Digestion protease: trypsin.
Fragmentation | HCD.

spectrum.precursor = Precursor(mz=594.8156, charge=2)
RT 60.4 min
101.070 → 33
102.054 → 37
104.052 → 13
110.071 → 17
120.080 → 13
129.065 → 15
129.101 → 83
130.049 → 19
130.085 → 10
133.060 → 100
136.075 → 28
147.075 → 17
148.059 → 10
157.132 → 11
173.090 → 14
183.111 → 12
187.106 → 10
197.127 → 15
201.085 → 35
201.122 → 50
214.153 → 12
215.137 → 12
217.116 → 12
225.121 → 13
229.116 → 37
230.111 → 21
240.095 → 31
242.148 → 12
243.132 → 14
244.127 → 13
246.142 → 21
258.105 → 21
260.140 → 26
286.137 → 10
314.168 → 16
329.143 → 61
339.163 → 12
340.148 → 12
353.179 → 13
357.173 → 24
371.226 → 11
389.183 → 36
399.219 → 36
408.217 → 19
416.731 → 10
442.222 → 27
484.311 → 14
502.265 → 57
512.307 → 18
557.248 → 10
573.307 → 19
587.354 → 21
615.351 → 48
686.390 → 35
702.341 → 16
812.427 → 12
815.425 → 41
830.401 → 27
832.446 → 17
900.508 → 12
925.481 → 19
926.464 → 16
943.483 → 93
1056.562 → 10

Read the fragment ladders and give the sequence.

The neutral mass is 1187.617 Da for the 2+ precursor at m/z 594.8156.

We read the b series from the N-terminus, starting from a proton (1.007):
b2 260.140: +259.133 = perhaps K + M (order unknown)
b3 389.183: +129.043 = E
b4 502.265: +113.082 = L/I
b5 615.351: +113.086 = L/I
b6 686.390: +71.039 = A
b7 815.425: +129.035 = E
b8 943.483: +128.058 = Q
b9 1056.562: +113.079 = L/I
From the final b ion to the whole peptide (MH+ minus water): 114.05 = N

Together the steps give [gap 259.133]ELLAEQLN, with each open stretch written as its mass. Any L could be I.

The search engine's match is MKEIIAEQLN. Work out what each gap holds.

MK accounts for the 259.133 gap (calc. 259.135).
The peptide's calculated mass is 1187.622 Da.

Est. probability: 0.98
Fragment matches: 101.070 is Q immonium, 102.054 is E immonium, 104.052 is M immonium, 133.060 is y1+, 173.090 is int(AE-CO), 201.085 is int(AE), 214.153 is int(QL-CO), 215.137 is int(EI-CO), 225.121 is int(EI-H2O), 229.116 is y2-NH3+, 230.111 is int(EQ-CO), 240.095 is int(EQ-H2O), 242.148 is int(QL), 243.132 is int(EI), 246.142 is y2+, 258.105 is int(EQ), 260.140 is b2+, 314.168 is int(IAE), 329.143 is int(AEQ), 357.173 is y3-NH3+, 371.226 is int(KEI), 389.183 is b3+, 408.217 is b7++, 484.311 is int(KEII), 502.265 is b4+, 557.248 is y5-NH3+, 587.354 is a5+, 615.351 is b5+, 686.390 is b6+, 815.425 is b7+, 925.481 is b8-H2O+, 926.464 is b8-NH3+, 943.483 is b8+, 1056.562 is b9+